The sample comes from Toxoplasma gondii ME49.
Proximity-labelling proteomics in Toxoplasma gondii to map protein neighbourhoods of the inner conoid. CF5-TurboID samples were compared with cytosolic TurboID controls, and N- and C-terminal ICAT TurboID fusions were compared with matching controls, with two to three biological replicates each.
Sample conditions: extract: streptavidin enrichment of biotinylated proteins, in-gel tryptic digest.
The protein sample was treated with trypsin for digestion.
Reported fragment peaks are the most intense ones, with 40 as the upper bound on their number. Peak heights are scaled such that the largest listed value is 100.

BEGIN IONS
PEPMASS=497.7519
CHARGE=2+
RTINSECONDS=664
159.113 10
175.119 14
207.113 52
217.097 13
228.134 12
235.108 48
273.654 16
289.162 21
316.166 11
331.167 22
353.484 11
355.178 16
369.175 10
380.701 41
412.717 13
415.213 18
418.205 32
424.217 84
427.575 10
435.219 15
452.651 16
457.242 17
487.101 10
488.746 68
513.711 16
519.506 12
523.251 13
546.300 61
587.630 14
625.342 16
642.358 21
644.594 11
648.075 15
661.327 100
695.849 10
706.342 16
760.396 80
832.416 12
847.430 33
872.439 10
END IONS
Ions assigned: y1 +R = 175.119, y2 +N = 289.162, y3 +E = 418.205, y4 +K = 546.300, y4^2 = 273.654, y5 +D = 661.327, y5^2 = 331.167, y6 +V = 760.396, y6^2 = 380.701, y7 +S = 847.430, y7^2 = 424.217, b2 +FS = 235.108, b6 = 706.342, y7-H2O^2 = 415.213, b2-H2O = 217.097, b3-H2O = 316.166, a2 = 207.113, precursor-H2O^2 = 488.746
Peptide: FSVDKENR - 0.99
PTMs: none | Chemical formula: C42H67N13O15 | Matched intensity: 72% | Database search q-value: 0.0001 | Organism: Toxoplasma gondii | Measured neutral mass: 993.489 Da | Residues the ladder does not order: none